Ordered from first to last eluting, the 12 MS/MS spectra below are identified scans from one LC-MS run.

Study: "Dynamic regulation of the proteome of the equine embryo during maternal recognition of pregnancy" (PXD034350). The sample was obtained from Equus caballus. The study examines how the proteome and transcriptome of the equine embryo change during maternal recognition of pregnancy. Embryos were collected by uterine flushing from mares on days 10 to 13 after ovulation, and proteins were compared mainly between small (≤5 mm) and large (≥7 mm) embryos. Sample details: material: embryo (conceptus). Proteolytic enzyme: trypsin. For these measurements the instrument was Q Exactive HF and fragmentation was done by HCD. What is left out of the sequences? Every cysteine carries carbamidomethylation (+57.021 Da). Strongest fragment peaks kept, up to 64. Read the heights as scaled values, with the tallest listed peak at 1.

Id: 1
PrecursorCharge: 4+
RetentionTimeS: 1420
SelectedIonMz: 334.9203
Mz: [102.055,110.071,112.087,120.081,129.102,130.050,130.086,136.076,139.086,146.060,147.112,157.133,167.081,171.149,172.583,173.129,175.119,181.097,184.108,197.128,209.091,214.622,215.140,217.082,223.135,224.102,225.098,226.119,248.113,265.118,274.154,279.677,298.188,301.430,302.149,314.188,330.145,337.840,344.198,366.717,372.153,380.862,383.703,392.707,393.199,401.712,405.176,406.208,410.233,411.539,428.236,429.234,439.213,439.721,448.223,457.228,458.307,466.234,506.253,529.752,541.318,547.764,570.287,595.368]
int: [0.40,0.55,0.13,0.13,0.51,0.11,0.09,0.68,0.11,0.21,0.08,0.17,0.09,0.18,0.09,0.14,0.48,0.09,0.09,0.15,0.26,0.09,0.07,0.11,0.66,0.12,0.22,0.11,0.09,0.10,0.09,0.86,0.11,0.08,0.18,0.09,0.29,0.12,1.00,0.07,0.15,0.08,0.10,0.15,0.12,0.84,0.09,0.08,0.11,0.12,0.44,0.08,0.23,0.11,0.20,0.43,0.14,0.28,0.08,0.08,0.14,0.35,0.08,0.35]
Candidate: NKYEDEINRR
Confidence in the match: confident
Calculated mass: 1335.6531 Da
Share of listed intensity explained: 52%
Bond coverage: 7 of 9
Organism: Equus caballus
Peak assignments: 102.055 immonium E, 112.087 immonium R-NH3, 136.076 immonium Y, 175.119 y(1), 214.622 y(3)-NH3++, 223.135 y(3)++, 226.119 b(2)-NH3, 279.677 y(4)++, 344.198 y(5)++, 392.707 y(6)-H2O++, 393.199 y(6)-NH3++, 401.712 y(6)++, 406.208 b(3), 428.236 y(3)-NH3, 457.228 y(7)-H2O++, 466.234 y(7)++, 541.318 y(4)-NH3, 547.764 y(8)++

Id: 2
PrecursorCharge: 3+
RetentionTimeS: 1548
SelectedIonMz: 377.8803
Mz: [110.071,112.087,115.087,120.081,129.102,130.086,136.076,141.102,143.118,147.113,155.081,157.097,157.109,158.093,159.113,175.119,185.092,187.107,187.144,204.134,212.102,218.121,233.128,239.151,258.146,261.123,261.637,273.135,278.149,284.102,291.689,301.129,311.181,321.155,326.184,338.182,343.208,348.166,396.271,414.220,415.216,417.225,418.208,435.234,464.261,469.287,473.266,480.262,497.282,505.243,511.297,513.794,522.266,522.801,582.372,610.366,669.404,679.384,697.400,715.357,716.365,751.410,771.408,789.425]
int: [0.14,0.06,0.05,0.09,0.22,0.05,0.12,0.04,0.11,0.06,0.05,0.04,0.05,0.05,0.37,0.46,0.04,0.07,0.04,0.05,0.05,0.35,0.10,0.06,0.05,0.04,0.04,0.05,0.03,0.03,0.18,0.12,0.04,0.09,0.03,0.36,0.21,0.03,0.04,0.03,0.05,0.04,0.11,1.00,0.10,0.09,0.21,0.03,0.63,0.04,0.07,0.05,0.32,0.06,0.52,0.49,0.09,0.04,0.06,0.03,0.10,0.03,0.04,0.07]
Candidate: SVRPGLSPYR
Confidence in the match: confident
Calculated mass: 1130.6196 Da
Share of listed intensity explained: 79%
Bond coverage: 8 of 9
Organism: Equus caballus
Peak assignments: 112.087 immonium R-NH3, 136.076 immonium Y, 155.081 int(PG), 157.097 int(SP-CO), 157.109 y(1)-H2O, 158.093 y(1)-NH3, 159.113 a(2), 175.119 y(1), 185.092 int(SP), 187.107 b(2), 218.121 y(3)++, 233.128 int(PY-CO), 258.146 int(GLS), 261.123 int(PY), 261.637 y(4)++, 311.181 int(RPG), 321.155 y(2)-NH3, 326.184 b(3)-NH3, 338.182 y(2), 343.208 b(3), 417.225 y(3)-H2O, 418.208 y(3)-NH3, 435.234 y(3), 464.261 y(8)-H2O++, 469.287 a(5), 473.266 y(8)++, 497.282 b(5), 505.243 y(4)-NH3, 513.794 y(9)-H2O++, 522.266 y(4), 522.801 y(9)++, 582.372 a(6), 610.366 b(6), 669.404 a(7), 679.384 b(7)-H2O, 697.400 b(7), 771.408 y(7)-H2O, 789.425 y(7)

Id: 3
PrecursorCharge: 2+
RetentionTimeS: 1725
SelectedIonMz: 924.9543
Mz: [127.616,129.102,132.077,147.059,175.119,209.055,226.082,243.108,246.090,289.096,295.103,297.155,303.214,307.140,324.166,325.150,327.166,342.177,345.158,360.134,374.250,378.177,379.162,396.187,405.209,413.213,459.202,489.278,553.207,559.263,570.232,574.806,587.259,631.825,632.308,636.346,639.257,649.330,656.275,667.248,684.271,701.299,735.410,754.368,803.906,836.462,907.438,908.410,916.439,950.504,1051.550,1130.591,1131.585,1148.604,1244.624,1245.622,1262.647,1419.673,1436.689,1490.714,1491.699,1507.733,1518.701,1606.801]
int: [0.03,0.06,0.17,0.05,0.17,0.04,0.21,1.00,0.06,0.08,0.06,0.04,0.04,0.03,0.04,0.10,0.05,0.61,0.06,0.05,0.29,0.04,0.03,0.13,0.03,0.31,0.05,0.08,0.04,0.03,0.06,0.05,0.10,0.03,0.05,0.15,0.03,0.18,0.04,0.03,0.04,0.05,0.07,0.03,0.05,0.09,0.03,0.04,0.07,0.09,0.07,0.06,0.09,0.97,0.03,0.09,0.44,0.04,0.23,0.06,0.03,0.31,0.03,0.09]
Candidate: NQVAM[+15.9949]NPQNTVFDAKR
Confidence in the match: confident
Calculated mass: 1847.8948 Da
Share of listed intensity explained: 55%
Bond coverage: 11 of 15
Organism: Equus caballus
Peak assignments: 175.119 y(1), 226.082 b(2)-NH3, 243.108 b(2), 303.214 y(2), 324.166 b(3)-H2O, 325.150 b(3)-NH3, 342.177 b(3), 374.250 y(3), 396.187 b(4)-NH3, 413.213 b(4), 489.278 y(4), 636.346 y(5), 656.275 b(6)-H2O, 735.410 y(6), 754.368 y(13)++, 803.906 y(14)++, 836.462 y(7), 916.439 prec-NH3++, 950.504 y(8), 1419.673 y(12)-NH3, 1436.689 y(12), 1490.714 y(13)-NH3, 1507.733 y(13), 1606.801 y(14)

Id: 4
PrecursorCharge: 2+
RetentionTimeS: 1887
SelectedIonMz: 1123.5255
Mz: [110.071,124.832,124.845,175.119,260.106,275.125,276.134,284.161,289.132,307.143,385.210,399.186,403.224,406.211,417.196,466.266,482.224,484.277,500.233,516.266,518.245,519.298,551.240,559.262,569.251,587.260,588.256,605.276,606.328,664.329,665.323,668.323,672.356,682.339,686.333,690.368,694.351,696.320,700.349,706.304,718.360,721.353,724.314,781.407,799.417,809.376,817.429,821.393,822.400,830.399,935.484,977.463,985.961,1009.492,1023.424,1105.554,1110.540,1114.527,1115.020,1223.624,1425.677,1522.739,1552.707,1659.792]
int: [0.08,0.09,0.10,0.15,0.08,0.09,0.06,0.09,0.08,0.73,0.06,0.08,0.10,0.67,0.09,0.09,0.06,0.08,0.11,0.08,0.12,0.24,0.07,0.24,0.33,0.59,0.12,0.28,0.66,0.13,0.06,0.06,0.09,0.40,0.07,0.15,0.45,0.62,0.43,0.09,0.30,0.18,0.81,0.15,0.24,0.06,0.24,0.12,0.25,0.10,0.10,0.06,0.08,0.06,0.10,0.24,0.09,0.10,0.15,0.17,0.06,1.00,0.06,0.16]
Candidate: FQSSHHPSDITSLDQYVER
Confidence in the match: confident
Calculated mass: 2245.0400 Da
Share of listed intensity explained: 45%
Bond coverage: 11 of 18
Peak assignments: 110.071 immonium H, 175.119 y(1), 276.134 b(2), 403.224 y(3), 417.196 int(SDIT), 559.262 a(5), 569.251 b(5)-H2O, 587.260 b(5), 694.351 y(5), 696.320 a(6), 706.304 b(6)-H2O, 724.314 b(6), 809.376 y(6), 821.393 y(14)-H2O++, 830.399 y(14)++, 985.961 y(17)++, 1009.492 y(8), 1023.424 b(9), 1110.540 y(9), 1114.527 prec-H2O++, 1115.020 prec-NH3++, 1223.624 y(10), 1425.677 y(12), 1522.739 y(13), 1552.707 b(14), 1659.792 y(14)

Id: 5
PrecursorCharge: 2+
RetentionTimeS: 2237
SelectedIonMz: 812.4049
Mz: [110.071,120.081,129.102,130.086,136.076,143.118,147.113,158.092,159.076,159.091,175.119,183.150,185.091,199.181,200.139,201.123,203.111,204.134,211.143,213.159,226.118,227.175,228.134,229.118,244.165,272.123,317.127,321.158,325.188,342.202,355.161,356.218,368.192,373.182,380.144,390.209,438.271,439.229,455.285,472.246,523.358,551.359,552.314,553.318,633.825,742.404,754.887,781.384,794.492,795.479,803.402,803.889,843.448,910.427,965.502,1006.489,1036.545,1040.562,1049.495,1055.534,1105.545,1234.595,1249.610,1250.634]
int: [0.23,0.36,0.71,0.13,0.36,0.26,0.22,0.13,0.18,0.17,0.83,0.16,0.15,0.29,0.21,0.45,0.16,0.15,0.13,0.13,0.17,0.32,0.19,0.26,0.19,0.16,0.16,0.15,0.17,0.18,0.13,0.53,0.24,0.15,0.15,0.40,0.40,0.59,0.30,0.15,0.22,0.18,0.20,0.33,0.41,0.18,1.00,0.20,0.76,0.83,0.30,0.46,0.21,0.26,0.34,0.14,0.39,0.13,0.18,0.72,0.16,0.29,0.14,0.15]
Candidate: DLESLREYVESQR
Confidence in the match: confident
Calculated mass: 1622.7900 Da
Share of listed intensity explained: 33%
Bond coverage: 9 of 12
Organism: Equus caballus
Peak assignments: 136.076 immonium Y, 158.092 y(1)-NH3, 175.119 y(1), 201.123 a(2), 229.118 b(2), 373.182 y(3)-NH3, 390.209 y(3), 633.825 y(10)++, 754.887 y(12)++, 781.384 y(6), 803.402 prec-H2O++, 803.889 prec-NH3++, 910.427 y(7), 1006.489 b(8), 1049.495 y(8)-NH3, 1105.545 b(9), 1234.595 b(10), 1249.610 y(10)-NH3

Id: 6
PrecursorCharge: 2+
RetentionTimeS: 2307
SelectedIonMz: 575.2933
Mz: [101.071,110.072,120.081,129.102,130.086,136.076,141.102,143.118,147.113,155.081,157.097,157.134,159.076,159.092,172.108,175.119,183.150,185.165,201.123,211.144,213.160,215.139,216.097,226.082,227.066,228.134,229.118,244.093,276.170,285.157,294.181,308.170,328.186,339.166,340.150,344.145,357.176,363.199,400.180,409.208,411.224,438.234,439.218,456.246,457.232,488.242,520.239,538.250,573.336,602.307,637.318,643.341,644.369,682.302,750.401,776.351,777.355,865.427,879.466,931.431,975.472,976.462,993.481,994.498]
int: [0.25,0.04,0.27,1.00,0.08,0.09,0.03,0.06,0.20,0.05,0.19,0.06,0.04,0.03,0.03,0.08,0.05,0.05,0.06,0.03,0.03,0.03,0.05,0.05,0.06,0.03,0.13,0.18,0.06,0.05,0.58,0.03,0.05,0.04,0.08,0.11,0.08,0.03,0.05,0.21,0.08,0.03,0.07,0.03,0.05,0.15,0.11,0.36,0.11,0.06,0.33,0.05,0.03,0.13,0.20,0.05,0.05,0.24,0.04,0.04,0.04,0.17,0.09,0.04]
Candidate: GVQDLVEDFK
Confidence in the match: confident
Calculated mass: 1148.5714 Da
Share of listed intensity explained: 76%
Bond coverage: 8 of 9
Organism: Equus caballus
Peak assignments: 101.071 immonium Q, 120.081 immonium F, 129.102 a(2), 130.086 y(1)-NH3, 147.113 y(1), 157.097 b(2), 185.165 int(LV-CO), 201.123 int(DL-CO), 213.160 int(LV), 216.097 int(QD-CO), 228.134 int(VQ), 229.118 int(DL), 244.093 int(QD), 276.170 y(2)-H2O, 285.157 b(3), 294.181 y(2), 328.186 int(DLV), 344.145 int(VED), 357.176 int(QDL), 400.180 b(4), 409.208 y(3), 456.246 int(VQDL), 457.232 int(DLVE), 488.242 y(8)-H2O++, 520.239 y(4)-H2O, 538.250 y(4), 637.318 y(5), 750.401 y(6), 865.427 y(7), 975.472 y(8)-H2O, 976.462 y(8)-NH3, 993.481 y(8)

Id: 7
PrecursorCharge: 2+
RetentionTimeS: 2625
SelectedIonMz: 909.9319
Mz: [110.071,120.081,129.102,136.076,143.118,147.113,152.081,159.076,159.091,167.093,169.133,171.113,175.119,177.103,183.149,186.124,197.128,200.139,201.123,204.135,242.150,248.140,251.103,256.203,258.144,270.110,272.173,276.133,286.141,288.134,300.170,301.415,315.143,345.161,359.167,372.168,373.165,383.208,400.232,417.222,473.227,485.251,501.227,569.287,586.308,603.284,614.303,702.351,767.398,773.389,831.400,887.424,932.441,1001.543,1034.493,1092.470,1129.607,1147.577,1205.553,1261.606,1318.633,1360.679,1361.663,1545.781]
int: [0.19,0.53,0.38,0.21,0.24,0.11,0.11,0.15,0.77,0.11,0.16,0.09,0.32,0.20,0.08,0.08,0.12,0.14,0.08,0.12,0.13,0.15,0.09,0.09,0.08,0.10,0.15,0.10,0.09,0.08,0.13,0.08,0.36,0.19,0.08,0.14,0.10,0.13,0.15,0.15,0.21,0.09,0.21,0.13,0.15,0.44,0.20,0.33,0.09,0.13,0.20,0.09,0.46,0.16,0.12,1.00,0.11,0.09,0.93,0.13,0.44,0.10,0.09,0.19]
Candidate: AGWWLLCTEVGENQR
Confidence in the match: confident
Calculated mass: 1817.8519 Da
Share of listed intensity explained: 53%
Bond coverage: 10 of 14
Organism: Equus caballus
Peak assignments: 159.091 immonium W, 175.119 y(1), 272.173 int(WL-CO), 286.141 int(EVG), 300.170 int(WL), 315.143 b(3), 373.165 int(WW), 417.222 y(3), 473.227 a(4), 501.227 b(4), 586.308 a(5), 603.284 y(5), 614.303 b(5), 702.351 y(6), 831.400 y(7), 887.424 b(7), 932.441 y(8), 1092.470 y(9), 1205.553 y(10), 1318.633 y(11)

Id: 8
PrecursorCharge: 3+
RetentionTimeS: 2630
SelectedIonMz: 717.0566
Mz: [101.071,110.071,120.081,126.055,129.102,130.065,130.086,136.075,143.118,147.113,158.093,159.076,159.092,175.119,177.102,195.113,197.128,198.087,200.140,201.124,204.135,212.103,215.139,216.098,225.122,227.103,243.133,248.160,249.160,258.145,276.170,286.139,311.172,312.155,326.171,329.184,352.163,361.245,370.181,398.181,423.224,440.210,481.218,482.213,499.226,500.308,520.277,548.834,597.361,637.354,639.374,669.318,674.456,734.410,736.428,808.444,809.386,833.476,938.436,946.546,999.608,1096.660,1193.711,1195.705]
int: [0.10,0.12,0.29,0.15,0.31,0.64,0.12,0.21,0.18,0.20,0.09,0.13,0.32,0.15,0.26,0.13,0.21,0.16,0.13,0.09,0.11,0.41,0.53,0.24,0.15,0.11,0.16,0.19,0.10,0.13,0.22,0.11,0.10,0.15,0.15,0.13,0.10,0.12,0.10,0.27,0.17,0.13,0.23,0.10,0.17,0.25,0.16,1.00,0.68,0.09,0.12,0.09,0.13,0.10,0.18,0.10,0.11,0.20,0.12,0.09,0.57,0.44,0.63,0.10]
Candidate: EISQPNWTPPPEVTLVLTK
Confidence in the match: confident
Calculated mass: 2148.1467 Da
Share of listed intensity explained: 65%
Bond coverage: 8 of 18
Organism: Equus caballus
Peak assignments: 101.071 immonium Q, 129.102 y(1)-H2O, 130.086 y(1)-NH3, 147.113 y(1), 159.092 immonium W, 195.113 int(PP), 198.087 int(SQ-H2O), 201.124 int(IS), 212.103 int(PN), 215.139 a(2), 216.098 int(SQ), 225.122 b(2)-H2O, 227.103 int(PE), 243.133 b(2), 248.160 y(2), 311.172 int(ISQ-H2O), 312.155 b(3)-H2O, 326.171 int(PEV), 329.184 int(ISQ), 361.245 y(3), 398.181 int(PNW), 423.224 int(PPEV), 440.210 b(4)-H2O, 499.226 int(PNWT), 500.308 y(9)++, 520.277 int(PPPEV), 548.834 y(10)++, 597.361 y(11)++, 637.354 int(PPEVTL), 639.374 y(12)-NH3++, 669.318 b(6), 938.436 b(8)-H2O, 999.608 y(9), 1096.660 y(10), 1193.711 y(11)

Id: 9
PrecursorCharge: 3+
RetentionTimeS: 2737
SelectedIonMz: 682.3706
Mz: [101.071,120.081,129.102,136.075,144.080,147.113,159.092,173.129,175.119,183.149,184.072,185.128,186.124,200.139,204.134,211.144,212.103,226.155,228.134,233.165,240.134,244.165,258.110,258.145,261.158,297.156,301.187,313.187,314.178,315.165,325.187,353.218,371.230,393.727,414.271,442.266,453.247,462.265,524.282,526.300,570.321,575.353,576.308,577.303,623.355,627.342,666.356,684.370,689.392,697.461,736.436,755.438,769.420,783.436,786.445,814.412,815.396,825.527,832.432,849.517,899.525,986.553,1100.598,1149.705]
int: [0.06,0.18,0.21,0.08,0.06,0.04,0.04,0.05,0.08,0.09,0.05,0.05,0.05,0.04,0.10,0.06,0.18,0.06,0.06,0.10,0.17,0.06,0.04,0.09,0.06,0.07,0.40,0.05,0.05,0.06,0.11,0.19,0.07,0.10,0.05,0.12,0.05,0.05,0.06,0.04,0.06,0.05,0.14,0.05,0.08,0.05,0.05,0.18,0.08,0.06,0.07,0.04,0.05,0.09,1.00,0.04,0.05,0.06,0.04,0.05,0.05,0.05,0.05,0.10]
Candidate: LFQENSILNSLPLNSLSR
Confidence in the match: confident
Calculated mass: 2044.0953 Da
Share of listed intensity explained: 40%
Bond coverage: 10 of 17
Peak assignments: 101.071 immonium Q, 120.081 immonium F, 175.119 y(1), 233.165 a(2), 261.158 b(2), 297.156 int(NSI-H2O), 315.165 int(NSI), 325.187 int(PLN), 393.727 y(7)++, 462.265 y(4), 576.308 y(5), 689.392 y(6), 769.420 y(7)-NH3, 786.445 y(7), 814.412 b(7)-H2O, 815.396 b(7)-NH3, 832.432 b(7), 899.525 y(8), 986.553 y(9), 1100.598 y(10)

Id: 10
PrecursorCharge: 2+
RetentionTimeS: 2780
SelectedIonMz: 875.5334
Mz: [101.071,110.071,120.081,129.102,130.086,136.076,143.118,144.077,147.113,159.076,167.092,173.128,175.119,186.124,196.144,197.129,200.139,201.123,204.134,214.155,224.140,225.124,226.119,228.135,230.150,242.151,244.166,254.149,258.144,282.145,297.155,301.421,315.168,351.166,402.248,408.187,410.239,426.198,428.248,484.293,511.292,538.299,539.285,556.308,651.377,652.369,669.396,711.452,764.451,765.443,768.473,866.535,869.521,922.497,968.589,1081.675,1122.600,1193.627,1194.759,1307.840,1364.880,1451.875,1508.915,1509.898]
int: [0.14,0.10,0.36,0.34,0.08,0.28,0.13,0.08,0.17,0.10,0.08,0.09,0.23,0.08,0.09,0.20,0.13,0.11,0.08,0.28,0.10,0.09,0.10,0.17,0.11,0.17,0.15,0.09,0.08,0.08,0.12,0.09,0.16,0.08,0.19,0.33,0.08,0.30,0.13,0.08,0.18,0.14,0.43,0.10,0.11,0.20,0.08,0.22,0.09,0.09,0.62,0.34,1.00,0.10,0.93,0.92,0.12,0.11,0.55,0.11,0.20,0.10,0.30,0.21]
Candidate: QLGSGLLLVTGPLVLNR
Confidence in the match: confident
Calculated mass: 1749.0513 Da
Share of listed intensity explained: 67%
Bond coverage: 11 of 16
Peak assignments: 101.071 a(1), 159.076 int(TG), 173.128 int(VT-CO), 175.119 y(1), 200.139 int(LN-CO), 201.123 int(VT), 214.155 a(2), 224.140 b(2)-H2O, 225.124 b(2)-NH3, 228.135 int(LN), 242.151 b(2), 258.144 int(LGS), 282.145 b(3)-NH3, 315.168 int(LGSG), 402.248 y(3), 426.198 b(5)-NH3, 484.293 y(4)-NH3, 538.299 b(6)-H2O, 539.285 b(6)-NH3, 556.308 b(6), 651.377 b(7)-H2O, 652.369 b(7)-NH3, 669.396 b(7), 711.452 y(6), 765.443 b(8)-NH3, 768.473 y(7), 866.535 prec-H2O++, 869.521 y(8), 968.589 y(9), 1081.675 y(10), 1194.759 y(11), 1307.840 y(12), 1364.880 y(13), 1508.915 y(15)

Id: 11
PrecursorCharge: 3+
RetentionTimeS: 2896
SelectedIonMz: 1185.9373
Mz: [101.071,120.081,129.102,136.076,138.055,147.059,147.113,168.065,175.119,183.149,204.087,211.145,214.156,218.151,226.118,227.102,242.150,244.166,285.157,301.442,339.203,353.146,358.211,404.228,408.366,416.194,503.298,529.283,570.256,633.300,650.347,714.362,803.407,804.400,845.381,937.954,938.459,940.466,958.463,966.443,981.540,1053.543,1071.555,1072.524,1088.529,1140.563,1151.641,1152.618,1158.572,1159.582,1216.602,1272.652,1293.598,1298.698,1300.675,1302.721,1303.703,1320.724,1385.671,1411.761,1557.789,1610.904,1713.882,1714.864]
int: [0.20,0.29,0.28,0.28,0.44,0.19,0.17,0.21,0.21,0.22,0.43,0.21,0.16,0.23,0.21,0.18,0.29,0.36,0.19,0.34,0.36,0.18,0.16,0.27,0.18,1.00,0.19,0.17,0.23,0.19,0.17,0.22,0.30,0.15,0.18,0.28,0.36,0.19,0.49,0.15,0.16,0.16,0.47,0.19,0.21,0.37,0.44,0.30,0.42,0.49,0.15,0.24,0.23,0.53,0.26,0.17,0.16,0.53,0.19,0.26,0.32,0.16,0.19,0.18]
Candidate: LPSGVGCSTVLSPEGSAQFAAQIFGLNNHLVWAK
Confidence in the match: probable
Calculated mass: 3554.7980 Da
Share of listed intensity explained: 38%
Bond coverage: 13 of 33
Peak assignments: 101.071 immonium Q, 120.081 immonium F, 129.102 y(1)-H2O, 147.113 y(1), 183.149 a(2), 211.145 b(2), 218.151 y(2), 285.157 int(GLN), 404.228 y(3), 503.298 y(4), 570.256 int(PEGSAQ), 940.466 b(10)-H2O, 958.463 b(10), 981.540 y(8), 1053.543 b(11)-H2O, 1071.555 b(11), 1140.563 b(12)-H2O, 1151.641 y(10), 1158.572 b(12), 1159.582 b(12) iso1, 1298.698 y(11), 1411.761 y(12), 1610.904 y(14)

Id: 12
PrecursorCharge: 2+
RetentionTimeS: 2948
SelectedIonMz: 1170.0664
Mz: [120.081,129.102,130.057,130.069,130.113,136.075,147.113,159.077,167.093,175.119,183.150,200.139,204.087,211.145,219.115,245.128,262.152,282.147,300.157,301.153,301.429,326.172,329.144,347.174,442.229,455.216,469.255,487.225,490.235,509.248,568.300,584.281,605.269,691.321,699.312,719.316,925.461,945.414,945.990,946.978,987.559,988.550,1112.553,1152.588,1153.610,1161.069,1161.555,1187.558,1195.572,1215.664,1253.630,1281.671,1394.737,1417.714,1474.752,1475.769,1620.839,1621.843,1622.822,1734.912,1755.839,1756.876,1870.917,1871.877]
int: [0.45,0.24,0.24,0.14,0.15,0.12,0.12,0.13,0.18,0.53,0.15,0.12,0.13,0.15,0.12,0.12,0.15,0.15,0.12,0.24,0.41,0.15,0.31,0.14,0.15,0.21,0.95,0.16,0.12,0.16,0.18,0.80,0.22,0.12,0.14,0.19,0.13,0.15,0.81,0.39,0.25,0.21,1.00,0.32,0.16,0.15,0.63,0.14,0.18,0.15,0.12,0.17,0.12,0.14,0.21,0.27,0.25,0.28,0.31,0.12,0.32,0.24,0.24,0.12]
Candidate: DAFDRNPELENLLLDDFFR
Confidence in the match: confident
Calculated mass: 2338.1230 Da
Share of listed intensity explained: 55%
Bond coverage: 12 of 18
Peak assignments: 120.081 immonium F, 159.077 a(2), 175.119 y(1), 219.115 int(AF), 469.255 y(3), 568.300 y(9)-NH3++, 584.281 y(4), 605.269 b(5), 691.321 a(6), 699.312 y(5), 719.316 b(6), 925.461 y(7), 945.414 b(8), 945.990 y(15)++, 1112.553 y(18)++, 1152.588 y(9), 1161.069 prec-H2O++, 1161.555 prec-NH3++, 1281.671 y(10), 1394.737 y(11), 1620.839 y(13), 1621.843 y(13) iso1, 1622.822 b(14)-H2O, 1755.839 b(15), 1870.917 b(16)
Apparently also in the isolation window: EVAAFAQFGSDLDAATQQLLSR [z=2] - 262.152 y(2), 300.157 b(3), 987.559 y(9), 1215.664 y(11), 1474.752 y(14)